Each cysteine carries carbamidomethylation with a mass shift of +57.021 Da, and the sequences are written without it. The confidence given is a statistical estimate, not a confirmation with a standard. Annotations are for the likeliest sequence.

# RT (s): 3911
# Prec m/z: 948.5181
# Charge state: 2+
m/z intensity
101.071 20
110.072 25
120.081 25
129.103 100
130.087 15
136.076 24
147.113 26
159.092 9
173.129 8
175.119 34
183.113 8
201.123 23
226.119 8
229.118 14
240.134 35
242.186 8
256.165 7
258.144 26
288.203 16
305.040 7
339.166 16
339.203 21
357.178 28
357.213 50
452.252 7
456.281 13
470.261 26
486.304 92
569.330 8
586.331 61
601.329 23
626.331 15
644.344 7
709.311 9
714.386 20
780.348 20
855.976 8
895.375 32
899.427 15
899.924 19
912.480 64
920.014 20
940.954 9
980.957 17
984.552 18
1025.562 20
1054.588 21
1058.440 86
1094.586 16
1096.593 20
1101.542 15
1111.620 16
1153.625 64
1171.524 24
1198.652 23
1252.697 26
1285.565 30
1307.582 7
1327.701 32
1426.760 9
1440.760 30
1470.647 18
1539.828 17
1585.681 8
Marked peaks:
175.12	y(1)
240.13	b(2)-H2O
256.17	int. VVG
258.14	b(2)
288.20	y(2)
339.20	b(3)-H2O
357.21	b(3)
456.28	b(4)
486.30	y(4)
601.33	y(5)
626.33	b(6)-H2O
644.34	b(6)
912.48	y(8)
984.55	b(10)
1025.56	y(9)
1096.59	y(10)
1153.63	y(11)
1252.70	y(12)
1440.76	y(14)
1539.83	y(15)
Match: EKVVGMVGALPVDDPTLR
How sure: 0.99
Not ruled out: none in contention
Chemical formula: C83H142N22O26S; Mass error: +1.6 ppm; Protein: N-acetyltransferase 8 (NAT8, Q9UHE5); Taxon: Homo sapiens; Residues whose order the peaks leave open: E1-K2, G5-M6, P11-D13, P15-T16

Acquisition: Species: Homo sapiens. Sample details: material: kidney tissue; method: LC-MS/MS, Q Exactive HF. Ions fragmented via HCD.